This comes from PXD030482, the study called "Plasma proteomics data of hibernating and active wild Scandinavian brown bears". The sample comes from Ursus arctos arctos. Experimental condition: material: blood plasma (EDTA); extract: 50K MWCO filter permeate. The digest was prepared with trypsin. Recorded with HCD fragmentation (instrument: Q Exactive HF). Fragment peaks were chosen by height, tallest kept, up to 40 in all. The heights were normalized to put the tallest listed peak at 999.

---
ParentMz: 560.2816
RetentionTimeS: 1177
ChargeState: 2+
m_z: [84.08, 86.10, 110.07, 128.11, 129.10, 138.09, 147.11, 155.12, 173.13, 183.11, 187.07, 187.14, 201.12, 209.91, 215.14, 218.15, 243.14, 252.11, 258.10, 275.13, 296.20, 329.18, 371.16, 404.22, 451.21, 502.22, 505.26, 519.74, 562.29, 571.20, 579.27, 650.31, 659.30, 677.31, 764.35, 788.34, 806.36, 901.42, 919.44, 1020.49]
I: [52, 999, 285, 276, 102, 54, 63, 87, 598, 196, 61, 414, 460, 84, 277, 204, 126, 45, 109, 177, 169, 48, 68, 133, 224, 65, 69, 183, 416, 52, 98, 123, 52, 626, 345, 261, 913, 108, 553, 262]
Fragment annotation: immonium K-NH3 (84.08), immonium L/I (86.10), y1-H2O (129.10), y1 (147.11), a2 (173.13), b2-H2O (183.11), internal GE (187.07), internal TI-CO (187.14), b2 (201.12), internal TI (215.14), y2 (218.15), internal IE (243.14), b3-H2O (296.20), y3-H2O (329.18), y4 (404.22), y5 (505.26), y6 (562.29), y7-H2O (659.30), y7 (677.31), y8-H2O (788.34), y8 (806.36), y9 (919.44), y10 (1020.49)
Match: VTIEDGTGEAK (99%)
Monoisotopic mass: 1118.5455 Da | Error: +2.8 ppm | Share of listed intensity explained: 75%